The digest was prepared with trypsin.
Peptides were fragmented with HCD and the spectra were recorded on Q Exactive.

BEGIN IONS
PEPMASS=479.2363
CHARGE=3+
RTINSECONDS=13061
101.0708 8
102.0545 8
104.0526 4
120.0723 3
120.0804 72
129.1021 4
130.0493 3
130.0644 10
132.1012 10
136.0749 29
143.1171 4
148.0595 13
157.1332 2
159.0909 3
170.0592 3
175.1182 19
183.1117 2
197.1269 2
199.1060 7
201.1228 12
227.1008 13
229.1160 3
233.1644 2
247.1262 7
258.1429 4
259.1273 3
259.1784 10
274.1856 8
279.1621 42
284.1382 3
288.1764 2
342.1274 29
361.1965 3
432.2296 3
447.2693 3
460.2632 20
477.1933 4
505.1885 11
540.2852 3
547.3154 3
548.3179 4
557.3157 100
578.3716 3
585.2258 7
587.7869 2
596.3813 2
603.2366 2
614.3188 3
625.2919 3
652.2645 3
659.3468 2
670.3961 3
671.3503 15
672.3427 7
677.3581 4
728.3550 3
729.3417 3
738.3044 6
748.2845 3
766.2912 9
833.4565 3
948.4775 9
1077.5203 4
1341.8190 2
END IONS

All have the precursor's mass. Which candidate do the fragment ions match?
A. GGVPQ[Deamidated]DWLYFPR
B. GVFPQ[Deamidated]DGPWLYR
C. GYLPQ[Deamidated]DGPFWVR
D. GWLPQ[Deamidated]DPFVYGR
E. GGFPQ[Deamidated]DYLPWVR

(E)

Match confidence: 98%
Marked peaks: 557.3157 (y4) | 120.0804 (immonium F) | 279.1621 (y4(2+)) | 342.1274 (internal PQ[Deamidated]D) | 136.0749 (immonium Y) | 460.2632 (y3) | 175.1182 (y1) | 227.1008 (internal PQ[Deamidated]) | 505.1885 (internal PQ[Deamidated]DY) | 948.4775 (y7) | 766.2912 (b7) | 274.1856 (y2) | 585.2258 (b6-18) | 199.1060 (internal PQ[Deamidated]-28) | 738.3044 (a7) | 1077.5203 (y8) | 833.4565 (y6) | 159.0909 (immonium W) | 748.2845 (b7-18) | 284.1382 (internal PW) | 670.3961 (y5) | 540.2852 (y4-17) | 587.7869 (y9(2+)) | 603.2366 (b6)